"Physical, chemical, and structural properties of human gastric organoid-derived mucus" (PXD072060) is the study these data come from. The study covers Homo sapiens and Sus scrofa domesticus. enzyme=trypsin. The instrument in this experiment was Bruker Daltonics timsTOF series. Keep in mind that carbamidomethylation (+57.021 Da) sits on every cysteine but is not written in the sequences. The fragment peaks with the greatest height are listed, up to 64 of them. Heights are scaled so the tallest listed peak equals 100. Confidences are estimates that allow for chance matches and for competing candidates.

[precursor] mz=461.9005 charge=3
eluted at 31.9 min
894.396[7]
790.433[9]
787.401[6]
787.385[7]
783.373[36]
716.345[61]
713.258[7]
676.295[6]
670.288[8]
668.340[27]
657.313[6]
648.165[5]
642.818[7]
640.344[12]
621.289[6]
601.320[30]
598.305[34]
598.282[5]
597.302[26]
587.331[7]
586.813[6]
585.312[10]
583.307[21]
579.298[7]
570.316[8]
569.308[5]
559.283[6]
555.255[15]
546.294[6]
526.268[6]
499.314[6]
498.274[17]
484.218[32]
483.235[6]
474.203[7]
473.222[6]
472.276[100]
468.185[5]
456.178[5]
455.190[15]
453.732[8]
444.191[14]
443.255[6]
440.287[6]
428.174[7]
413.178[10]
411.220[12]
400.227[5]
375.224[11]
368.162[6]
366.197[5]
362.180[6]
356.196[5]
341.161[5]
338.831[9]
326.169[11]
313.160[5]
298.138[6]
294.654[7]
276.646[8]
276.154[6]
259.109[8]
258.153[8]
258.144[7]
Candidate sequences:
1) LPEWAADEPVEK: 99%
Monoisotopic mass: 1382.6718 Da; Explained intensity: 59%; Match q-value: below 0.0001; Order taken from the database: L1-W4, E11-K12
Identified fragments: 276.154 y2 | 375.224 y3 | 472.276 y4 | 601.320 y5 | 716.345 y6 | 787.385 y7 | 526.268 b4 | 597.302 b5 | 668.340 b6 | 783.373 b7 | 258.144 y2-18 | 583.307 y5-18 | 579.298 b5-18 | 894.396 b8-18 | 498.274 a4 | 569.308 a5 | 640.344 a6 | 326.169 int. EPV | 444.191 int. WAAD | 484.218 int. PEWA | 555.255 int. PEWAA | 670.288 int. PEWAAD